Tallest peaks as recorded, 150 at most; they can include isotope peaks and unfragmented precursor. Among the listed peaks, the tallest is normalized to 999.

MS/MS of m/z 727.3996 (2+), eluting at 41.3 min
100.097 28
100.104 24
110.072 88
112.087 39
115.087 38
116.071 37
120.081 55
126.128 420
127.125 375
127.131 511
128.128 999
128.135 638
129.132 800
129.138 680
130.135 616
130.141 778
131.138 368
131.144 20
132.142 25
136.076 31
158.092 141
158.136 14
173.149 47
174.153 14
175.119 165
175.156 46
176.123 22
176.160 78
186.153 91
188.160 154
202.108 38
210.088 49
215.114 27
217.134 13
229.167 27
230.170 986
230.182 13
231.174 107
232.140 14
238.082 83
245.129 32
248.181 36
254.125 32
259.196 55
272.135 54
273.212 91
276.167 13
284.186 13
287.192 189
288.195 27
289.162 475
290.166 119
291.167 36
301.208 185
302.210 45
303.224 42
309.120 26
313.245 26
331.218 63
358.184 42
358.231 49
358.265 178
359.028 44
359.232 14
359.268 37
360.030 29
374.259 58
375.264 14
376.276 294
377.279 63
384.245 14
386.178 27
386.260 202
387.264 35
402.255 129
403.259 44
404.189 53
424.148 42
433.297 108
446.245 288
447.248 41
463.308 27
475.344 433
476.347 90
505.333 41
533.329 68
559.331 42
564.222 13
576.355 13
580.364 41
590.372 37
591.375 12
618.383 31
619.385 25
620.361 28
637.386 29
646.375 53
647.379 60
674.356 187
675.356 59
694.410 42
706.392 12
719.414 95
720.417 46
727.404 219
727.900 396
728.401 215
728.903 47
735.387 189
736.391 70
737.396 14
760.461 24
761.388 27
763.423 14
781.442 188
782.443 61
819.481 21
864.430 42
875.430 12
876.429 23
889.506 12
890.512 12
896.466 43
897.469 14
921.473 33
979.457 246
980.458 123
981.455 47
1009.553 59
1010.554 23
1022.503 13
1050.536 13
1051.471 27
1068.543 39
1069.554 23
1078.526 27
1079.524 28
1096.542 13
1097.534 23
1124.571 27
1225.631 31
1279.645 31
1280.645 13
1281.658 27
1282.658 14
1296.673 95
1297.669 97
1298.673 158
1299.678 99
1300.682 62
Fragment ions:
  128.128 reporter
  230.170 intact tag
  129.132 reporter
  130.141 reporter
  129.138 reporter
  128.135 reporter
  130.135 reporter
  127.131 reporter
  475.344 y2
  126.128 reporter
  127.125 reporter
  131.138 reporter
  376.276 y1
  979.457 b7
  727.404 p(2+)
  386.260 b2
  287.192 b1
  735.387 b5
  358.265 a2
  980.458 b7 13C
  231.174 intact tag 13C
  719.414 y4
  476.347 y2 13C
  736.391 b5 13C
  533.329 b3
  377.279 y1 13C
  259.196 a1
  120.081 Imm-F
  981.455 b7 13C2
  720.417 y4 13C
  864.430 b6
  505.333 a3
  1068.543 y7
  359.268 a2 13C
  590.372 y3
  387.264 b2 13C
  921.473 y6
  1079.524 b8 13C
  620.361 b4
  1078.526 b8
  288.195 b1 13C
  132.142 reporter 13C
  1069.554 y7 13C
  131.144 reporter
  737.396 b5 13C2
  1050.536 y7-H2O
  591.375 y3 13C
Top candidate: [TMT6plex]-GVFSDEDVK[TMT6plex]
ID confidence: 99%
Close rivals: none
Molecular formula: C59[13C]8H106N12[15N]2O21
Calculated mass: 1452.7866 Da
Mass error: -1.3 ppm
Protein: Ryanodine receptor 1 (Ryr1, E9PZQ0)
Residues: 1854-1862
Organism: Mus musculus
Precursor neutral mass: 1452.785 Da
Peptide ends: one end was not made by the enzyme
Order not shown by the fragments: none

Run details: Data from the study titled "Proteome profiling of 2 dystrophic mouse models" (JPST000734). Source organism: Mus musculus. Proteins were cut into peptides with trypsin. Spectra from Q Exactive, fragmentation method HCD.